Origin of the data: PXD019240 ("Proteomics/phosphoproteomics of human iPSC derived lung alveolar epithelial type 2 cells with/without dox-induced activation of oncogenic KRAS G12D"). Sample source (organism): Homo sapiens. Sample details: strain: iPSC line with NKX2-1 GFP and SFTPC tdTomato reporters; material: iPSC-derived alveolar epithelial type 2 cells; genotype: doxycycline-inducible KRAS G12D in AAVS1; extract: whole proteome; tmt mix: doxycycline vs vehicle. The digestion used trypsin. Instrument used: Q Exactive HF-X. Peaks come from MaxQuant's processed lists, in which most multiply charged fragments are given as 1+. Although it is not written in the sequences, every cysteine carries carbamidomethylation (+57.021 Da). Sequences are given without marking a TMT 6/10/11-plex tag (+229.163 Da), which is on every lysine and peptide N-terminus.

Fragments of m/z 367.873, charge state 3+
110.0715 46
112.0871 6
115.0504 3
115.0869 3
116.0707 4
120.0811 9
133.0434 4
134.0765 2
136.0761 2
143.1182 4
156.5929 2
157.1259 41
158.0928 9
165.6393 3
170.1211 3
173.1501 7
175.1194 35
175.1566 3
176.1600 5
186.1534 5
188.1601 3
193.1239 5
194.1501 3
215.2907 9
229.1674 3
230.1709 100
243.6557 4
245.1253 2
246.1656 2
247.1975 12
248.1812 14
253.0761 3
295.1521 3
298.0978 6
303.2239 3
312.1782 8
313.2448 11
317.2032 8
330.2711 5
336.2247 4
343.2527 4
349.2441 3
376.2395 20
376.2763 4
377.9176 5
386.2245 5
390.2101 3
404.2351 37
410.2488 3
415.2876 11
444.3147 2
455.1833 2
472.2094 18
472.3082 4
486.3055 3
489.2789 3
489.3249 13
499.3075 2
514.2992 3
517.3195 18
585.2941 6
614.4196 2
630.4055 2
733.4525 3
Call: SSLLCHR
Match probability: 0.50
Alternative assignments: SSLICHR (prob. 0.50)
Leucine and isoleucine cannot be told apart here.
Precursor neutral mass: 1100.597 Da
Peak annotations (best match):
230.1709,tag ion
110.0715,Imm-H
404.2351,b2
175.1194,y1
376.2395,a2
517.3195,b3
472.2094,y3
489.3249,a3
158.0928,y1-NH3
317.2032,b1
312.1782,y2
298.0978,internal-CH
112.0871,Imm-R-NH3
585.2941,y4
386.2245,b2-H2O
133.0434,Imm-C(cam)
295.1521,y2-NH3
455.1833,y3-NH3
499.3075,b3-H2O
156.5929,y2^2
630.4055,b4